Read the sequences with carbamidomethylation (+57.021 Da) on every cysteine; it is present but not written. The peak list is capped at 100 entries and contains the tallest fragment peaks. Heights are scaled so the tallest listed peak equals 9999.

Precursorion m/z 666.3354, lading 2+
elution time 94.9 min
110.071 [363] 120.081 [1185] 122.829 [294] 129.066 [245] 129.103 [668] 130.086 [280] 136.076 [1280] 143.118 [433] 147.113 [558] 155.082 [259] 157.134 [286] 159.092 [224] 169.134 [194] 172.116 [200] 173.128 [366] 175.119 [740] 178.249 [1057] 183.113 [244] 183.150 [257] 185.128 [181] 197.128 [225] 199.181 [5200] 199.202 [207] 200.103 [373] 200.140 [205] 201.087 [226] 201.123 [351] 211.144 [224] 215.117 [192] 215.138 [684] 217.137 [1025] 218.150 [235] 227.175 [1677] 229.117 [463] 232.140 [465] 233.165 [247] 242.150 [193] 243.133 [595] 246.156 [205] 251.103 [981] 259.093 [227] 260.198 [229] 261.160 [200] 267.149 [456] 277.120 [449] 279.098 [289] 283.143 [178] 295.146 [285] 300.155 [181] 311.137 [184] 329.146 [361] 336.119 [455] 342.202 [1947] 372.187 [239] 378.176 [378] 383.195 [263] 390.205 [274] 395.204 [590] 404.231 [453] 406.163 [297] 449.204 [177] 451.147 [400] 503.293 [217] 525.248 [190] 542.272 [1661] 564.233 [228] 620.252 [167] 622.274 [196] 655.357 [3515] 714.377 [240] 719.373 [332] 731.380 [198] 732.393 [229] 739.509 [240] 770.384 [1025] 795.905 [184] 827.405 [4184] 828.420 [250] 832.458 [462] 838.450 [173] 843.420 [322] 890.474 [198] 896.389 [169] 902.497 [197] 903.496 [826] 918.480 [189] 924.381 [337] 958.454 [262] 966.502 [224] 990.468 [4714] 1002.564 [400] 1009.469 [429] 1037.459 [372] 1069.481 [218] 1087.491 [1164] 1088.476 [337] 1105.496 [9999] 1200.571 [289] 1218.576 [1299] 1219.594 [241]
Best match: LLDYGDIFYGR (confidence 99%)
Modified residues: none | Theoretical neutral mass: 1330.6558 Da | Backbone bonds with an ion: 10 of 10
Labelled peaks:
175.119 → y1
232.140 → y2
395.204 → y3
542.272 → y4
655.357 → y5
770.384 → y6
827.405 → y7
990.468 → y8
1105.496 → y9
1218.576 → y10
227.175 → b2
342.202 → b3
215.117 → y2-NH3
378.176 → y3-NH3
525.248 → y4-NH3
1087.491 → y9-H2O
1088.476 → y9-NH3
1200.571 → y10-H2O
199.181 → a2
201.123 → int LD-CO
229.117 → int LD
233.165 → int IF-CO
251.103 → int DY-CO
261.160 → int IF
279.098 → int DY
283.143 → int FY-CO
311.137 → int FY
336.119 → int DYG
449.204 → int LDYG
451.147 → int DYGD
120.081 → immonium F
136.076 → immonium Y
Likely interfering peptide: AGAEVALSEVWAK, charge 2, m/z 665.85; its peaks: b2 129.066, y1 147.113, b3 200.103, y2 218.150, b4 329.146, y3 404.231, y6 719.373, y7 832.458, y8 903.496, y9 1002.564

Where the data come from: Sampled organism(s): Moorella thermoacetica ATCC 39073. Proteomics of the Moorella thermoacetica-CdS photosynthetic biohybrid system, aiming to clarify electron transport, CO2 fixation and energy production. Digestion protease: trypsin. Instrument: Orbitrap Fusion Lumos, HCD.